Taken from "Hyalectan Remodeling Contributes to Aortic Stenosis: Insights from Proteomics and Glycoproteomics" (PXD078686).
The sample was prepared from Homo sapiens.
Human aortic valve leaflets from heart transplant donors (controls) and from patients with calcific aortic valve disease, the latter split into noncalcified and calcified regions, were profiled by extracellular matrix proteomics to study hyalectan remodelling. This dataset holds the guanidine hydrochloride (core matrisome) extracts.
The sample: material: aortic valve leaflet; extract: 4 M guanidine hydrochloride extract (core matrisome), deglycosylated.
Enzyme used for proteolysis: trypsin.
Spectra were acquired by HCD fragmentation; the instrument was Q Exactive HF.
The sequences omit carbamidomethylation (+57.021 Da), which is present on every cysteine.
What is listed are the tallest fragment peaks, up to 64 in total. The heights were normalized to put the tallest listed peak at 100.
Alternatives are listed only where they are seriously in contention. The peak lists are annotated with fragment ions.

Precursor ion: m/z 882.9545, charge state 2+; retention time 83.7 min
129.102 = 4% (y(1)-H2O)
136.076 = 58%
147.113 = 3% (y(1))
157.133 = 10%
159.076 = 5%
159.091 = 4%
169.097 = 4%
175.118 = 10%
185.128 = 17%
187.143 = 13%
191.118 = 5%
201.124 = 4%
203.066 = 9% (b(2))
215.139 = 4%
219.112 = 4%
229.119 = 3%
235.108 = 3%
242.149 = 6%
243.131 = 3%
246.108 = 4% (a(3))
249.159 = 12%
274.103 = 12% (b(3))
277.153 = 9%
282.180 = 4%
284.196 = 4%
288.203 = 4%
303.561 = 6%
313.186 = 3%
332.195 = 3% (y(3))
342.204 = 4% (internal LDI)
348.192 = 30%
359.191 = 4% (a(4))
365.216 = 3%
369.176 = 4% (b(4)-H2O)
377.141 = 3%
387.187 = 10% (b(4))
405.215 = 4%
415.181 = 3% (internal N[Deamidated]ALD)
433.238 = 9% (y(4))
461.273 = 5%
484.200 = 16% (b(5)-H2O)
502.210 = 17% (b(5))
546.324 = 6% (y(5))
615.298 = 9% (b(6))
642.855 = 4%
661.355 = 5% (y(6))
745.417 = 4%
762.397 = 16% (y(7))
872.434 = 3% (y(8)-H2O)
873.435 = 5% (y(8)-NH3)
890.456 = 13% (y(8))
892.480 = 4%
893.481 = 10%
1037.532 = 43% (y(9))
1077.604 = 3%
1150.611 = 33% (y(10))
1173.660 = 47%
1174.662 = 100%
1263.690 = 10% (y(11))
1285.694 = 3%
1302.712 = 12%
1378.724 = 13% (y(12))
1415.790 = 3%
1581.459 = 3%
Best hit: SN[Deamidated]ALDIIFQTDLTGQK
Confidence: 98%
Could also be: -
Modifications: deamidation on N2
Chemical formula: C77H125N19O28
Precursor mass error: +0.2 ppm
Backbone bonds with an ion: 13 of 15
Source protein: Complement C1s subcomponent (C1S, P09871)
Position in protein: 265-280
Taxon: Homo sapiens